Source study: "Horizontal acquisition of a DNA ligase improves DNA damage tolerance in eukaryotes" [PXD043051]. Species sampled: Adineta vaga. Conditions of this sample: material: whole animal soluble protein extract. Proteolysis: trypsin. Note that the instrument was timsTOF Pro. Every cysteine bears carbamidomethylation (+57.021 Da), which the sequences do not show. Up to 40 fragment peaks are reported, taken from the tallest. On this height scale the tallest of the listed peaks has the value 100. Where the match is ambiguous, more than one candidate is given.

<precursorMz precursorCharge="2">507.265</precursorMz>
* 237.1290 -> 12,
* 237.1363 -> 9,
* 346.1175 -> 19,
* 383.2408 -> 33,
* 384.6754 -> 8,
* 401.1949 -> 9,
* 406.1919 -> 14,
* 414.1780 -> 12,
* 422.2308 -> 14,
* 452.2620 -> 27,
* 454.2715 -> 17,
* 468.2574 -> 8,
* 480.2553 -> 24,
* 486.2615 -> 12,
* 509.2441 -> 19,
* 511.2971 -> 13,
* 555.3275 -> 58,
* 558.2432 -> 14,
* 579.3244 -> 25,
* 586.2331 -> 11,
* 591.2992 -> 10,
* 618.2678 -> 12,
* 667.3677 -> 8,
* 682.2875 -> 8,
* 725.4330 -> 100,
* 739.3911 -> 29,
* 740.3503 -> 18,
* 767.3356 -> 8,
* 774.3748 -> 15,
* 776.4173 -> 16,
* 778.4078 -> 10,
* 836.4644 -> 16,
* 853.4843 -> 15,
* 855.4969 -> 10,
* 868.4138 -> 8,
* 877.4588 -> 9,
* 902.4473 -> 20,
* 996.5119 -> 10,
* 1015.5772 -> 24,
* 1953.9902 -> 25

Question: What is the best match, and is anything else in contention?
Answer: CQGITAHVK - high

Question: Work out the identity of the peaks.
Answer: y7 725.43, y5 555.33, y3 383.24, b3 346.12, y4 454.27, y8-NH3 836.46, y8 853.48, b7²⁺ 384.68

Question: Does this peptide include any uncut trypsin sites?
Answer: None were missed.

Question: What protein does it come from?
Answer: Uncharacterized protein (EDS130_LOCUS25925, A0A814X694, Adineta ricciae), residues 273 to 281 (shared; other genes: 5).